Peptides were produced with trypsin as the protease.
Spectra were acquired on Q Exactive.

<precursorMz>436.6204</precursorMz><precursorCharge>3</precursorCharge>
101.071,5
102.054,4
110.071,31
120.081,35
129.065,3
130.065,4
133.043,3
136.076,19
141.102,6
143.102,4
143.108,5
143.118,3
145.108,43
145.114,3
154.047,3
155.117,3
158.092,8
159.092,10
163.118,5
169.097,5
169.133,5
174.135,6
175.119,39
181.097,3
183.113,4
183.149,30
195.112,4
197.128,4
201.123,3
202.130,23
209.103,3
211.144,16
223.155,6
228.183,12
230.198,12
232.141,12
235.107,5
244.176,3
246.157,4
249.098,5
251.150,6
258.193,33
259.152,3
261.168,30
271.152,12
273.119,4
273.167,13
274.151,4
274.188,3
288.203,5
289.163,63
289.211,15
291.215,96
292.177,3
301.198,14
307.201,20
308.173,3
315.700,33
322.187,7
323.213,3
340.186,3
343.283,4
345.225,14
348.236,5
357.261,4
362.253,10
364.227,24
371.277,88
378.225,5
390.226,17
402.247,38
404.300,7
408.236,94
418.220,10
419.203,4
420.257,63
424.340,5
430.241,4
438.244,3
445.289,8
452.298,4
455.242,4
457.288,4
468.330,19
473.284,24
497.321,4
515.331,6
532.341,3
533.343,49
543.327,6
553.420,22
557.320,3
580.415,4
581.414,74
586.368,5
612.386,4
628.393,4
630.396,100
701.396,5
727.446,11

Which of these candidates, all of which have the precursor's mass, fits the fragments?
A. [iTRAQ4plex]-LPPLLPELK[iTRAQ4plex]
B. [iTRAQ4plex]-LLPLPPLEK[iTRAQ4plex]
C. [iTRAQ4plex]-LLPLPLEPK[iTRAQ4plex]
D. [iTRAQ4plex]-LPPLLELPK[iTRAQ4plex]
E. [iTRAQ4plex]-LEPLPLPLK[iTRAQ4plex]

The answer is [iTRAQ4plex]-LLPLPPLEK[iTRAQ4plex], option B. Counting the matched b and y ions gives 7 for A, 11 for B, 9 for C, 5 for D and 3 for E.

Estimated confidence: 99%
Ions assigned: 102.054 immonium E, 145.108 whole tag, 183.149 int LP-CO, 195.112 int PP, 211.144 int LP, 230.198 a1, 258.193 b1, 274.188 y1-NH3, 291.215 y1, 315.700 y4²⁺, 340.186 int PLE, 343.283 a2, 364.227 y5²⁺, 371.277 b2, 402.247 y2-H2O, 420.257 y2, 468.330 b3, 515.331 y3-H2O, 533.343 y3, 553.420 a4, 581.414 b4, 612.386 y4-H2O, 630.396 y4, 727.446 y5